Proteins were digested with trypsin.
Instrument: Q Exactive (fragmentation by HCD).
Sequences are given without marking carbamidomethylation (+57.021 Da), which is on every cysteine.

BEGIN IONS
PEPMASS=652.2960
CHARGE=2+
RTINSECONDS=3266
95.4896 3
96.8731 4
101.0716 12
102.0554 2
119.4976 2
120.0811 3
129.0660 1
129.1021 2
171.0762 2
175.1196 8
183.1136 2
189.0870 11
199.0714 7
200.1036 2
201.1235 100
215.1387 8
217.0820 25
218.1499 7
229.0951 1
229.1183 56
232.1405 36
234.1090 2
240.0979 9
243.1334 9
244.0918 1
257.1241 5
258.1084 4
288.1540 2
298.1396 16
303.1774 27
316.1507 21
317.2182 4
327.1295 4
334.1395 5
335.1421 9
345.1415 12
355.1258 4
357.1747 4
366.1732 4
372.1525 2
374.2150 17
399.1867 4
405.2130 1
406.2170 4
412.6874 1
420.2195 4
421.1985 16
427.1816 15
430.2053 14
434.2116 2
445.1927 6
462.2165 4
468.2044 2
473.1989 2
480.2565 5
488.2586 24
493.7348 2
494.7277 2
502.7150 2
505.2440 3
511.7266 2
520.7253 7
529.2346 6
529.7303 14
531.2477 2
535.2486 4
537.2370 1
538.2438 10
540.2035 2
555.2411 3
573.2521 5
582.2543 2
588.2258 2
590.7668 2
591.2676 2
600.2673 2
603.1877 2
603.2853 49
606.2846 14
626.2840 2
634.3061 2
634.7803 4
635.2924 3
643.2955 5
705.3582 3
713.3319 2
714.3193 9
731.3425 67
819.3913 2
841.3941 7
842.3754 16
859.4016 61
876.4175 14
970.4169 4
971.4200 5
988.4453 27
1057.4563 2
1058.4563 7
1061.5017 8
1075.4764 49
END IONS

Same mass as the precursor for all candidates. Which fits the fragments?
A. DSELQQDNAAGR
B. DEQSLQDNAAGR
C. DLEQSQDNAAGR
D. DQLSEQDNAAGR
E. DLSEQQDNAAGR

E fits best.

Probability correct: 99%
Peak assignments: 101.0716 = Q immonium; 102.0554 = E immonium; 129.0660 = int AG; 175.1196 = y1; 189.0870 = int SE-CO; 199.0714 = int SE-H2O; 200.1036 = int AAG; 201.1235 = a2; 217.0820 = int SE; 229.1183 = b2; 232.1405 = y2; 240.0979 = int EQ-H2O; 244.0918 = int QD; 257.1241 = int QQ; 258.1084 = int EQ; 288.1540 = a3; 298.1396 = b3-H2O; 303.1774 = y3; 316.1507 = b3; 327.1295 = int SEQ-H2O; 345.1415 = int SEQ; 366.1732 = y7++; 372.1525 = int QQD; 374.2150 = y4; 421.1985 = y8-H2O++; 427.1816 = b4-H2O; 430.2053 = y8++; 445.1927 = b4; 473.1989 = int SEQQ; 488.2586 = y5; 494.7277 = y9++; 529.2346 = y10-H2O++; 529.7303 = y10-NH3++; 538.2438 = y10++; 555.2411 = b5-H2O; 573.2521 = b5; 603.2853 = y6; 643.2955 = parent-H2O++; 713.3319 = y7-H2O; 714.3193 = y7-NH3; 731.3425 = y7; 841.3941 = y8-H2O; 842.3754 = y8-NH3; 859.4016 = y8; 971.4200 = y9-NH3; 988.4453 = y9; 1058.4563 = y10-NH3; 1075.4764 = y10